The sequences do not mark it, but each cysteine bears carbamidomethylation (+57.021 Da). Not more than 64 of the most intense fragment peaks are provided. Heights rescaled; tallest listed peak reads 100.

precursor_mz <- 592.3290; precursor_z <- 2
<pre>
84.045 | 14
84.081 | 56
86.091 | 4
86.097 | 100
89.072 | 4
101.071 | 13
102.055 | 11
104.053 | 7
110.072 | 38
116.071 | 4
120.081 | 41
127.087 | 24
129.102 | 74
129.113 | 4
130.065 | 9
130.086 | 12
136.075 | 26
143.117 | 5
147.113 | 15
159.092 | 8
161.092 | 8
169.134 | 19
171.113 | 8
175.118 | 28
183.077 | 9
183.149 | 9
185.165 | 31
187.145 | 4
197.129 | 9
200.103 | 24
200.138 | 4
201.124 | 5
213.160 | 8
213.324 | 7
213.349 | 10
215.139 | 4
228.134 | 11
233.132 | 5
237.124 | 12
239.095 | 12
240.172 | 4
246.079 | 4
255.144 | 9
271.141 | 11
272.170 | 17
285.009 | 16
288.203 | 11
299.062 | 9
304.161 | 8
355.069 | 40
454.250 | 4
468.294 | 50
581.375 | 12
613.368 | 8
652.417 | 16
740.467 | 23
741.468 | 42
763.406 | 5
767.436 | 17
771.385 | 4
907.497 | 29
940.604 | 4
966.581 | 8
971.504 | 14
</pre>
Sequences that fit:
* VLGM[Oxidation]DALPVPR | 0.99
Mods: oxidation on M4
Calculated monoisotopic mass: 1182.6431 Da
Error: +0.3 ppm
Share of listed intensity explained: 32%
Bond coverage: 7 of 10
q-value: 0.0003
From protein: DZF domain-containing protein (DPMN_110979, A0A9D4QNK2)
Protein positions: 899-909
Species: Dreissena polymorpha
Observed mass: 1182.643 Da
Assignments: 86.097 = immonium L/I; 104.053 = immonium M; 129.113 = immonium R; 175.118 = y1; 185.165 = a2; 213.160 = b2; 255.144 = y2-NH3; 272.170 = y2; 468.294 = y4; 581.375 = y5; 652.417 = y6; 767.436 = y7; 907.497 = y9-CH4SO; 971.504 = y9

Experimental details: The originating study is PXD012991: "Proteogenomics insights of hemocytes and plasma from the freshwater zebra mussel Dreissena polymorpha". The sample was prepared from Dreissena polymorpha. Digestion protease: trypsin. The peptides were measured on Q Exactive.